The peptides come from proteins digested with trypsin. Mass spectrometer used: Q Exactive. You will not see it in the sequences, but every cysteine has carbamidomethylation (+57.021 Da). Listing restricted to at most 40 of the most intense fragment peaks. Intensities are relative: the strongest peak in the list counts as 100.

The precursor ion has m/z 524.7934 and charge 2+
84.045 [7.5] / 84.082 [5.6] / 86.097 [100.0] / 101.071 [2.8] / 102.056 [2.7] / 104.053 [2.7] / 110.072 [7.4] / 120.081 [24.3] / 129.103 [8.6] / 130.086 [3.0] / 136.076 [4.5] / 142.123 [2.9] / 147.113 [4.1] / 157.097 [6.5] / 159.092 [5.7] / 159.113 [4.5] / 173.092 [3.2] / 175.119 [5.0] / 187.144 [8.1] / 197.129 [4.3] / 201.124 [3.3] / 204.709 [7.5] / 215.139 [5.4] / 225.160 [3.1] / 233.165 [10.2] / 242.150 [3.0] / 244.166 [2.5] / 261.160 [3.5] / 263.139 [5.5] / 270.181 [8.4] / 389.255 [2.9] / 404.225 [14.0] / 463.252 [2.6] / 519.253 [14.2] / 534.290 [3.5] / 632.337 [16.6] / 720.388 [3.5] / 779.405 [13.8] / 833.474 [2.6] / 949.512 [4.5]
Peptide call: VGLFIDAASR - 0.99
Monoisotopic mass: 1047.5713 Da; Precursor error: +0.9 ppm; Share of listed intensity explained: 67%; Measured neutral mass: 1047.572 Da; Stretches of unproven order: A7-S9
Annotation:
imm L/I: 86.097
imm F: 120.081
a2: 129.103
b2: 157.097
y1: 175.119
LF-CO internal: 233.165
LF internal: 261.160
b3: 270.181
y4: 404.225
y5: 519.253
y6: 632.337
y7: 779.405
y9: 949.512